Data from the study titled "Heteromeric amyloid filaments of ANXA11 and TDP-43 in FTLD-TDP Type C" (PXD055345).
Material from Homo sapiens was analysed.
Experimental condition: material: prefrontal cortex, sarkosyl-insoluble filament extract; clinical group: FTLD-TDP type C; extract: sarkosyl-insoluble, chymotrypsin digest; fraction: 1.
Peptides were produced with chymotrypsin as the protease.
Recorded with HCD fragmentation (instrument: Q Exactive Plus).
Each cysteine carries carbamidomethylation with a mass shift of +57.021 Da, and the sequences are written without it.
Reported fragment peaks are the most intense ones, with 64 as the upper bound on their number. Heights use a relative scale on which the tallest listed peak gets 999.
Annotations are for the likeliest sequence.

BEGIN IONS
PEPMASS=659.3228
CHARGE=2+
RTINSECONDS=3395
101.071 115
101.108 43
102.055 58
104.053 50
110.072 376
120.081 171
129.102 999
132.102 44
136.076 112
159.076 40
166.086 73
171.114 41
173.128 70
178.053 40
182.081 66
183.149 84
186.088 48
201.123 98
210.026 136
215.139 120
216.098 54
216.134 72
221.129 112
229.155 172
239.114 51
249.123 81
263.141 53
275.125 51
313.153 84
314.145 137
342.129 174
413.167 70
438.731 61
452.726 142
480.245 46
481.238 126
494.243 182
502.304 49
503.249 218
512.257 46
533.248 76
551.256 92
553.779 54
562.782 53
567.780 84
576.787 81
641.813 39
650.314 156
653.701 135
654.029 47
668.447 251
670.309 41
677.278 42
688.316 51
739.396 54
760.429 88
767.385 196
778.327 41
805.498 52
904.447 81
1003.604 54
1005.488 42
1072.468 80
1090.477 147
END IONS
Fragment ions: 101.11 (a1); 102.06 (imm E); 110.07 (imm H); 120.08 (imm F); 166.09 (y1); 313.15 (y2); 452.73 (b7^2); 494.24 (b8-18^2); 503.25 (b8^2); 533.25 (y4-18); 551.26 (y4); 567.78 (b9-18^2); 576.79 (b9^2); 650.31 (parent-18^2); 670.31 (y5-18); 688.32 (y5); 739.40 (a6); 767.39 (b6); 904.45 (b7); 1005.49 (b8); 1072.47 (y8-18); 1090.48 (y8)
Matches:
1) KVCIEHHTFF | 0.99
Modifications: only the fixed ones
Chemical formula: C61H88N16O15S
Error: -1.9 ppm
Share of listed intensity explained: 37%
Cleavages seen: 6 of 9
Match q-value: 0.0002
Protein match: Band 4.1-like protein 1 (EPB41L1, Q9H4G0)
Organism: Homo sapiens
Precursor neutral mass: 1316.631 Da
Residues whose order the peaks leave open: K1-V2, C3-E5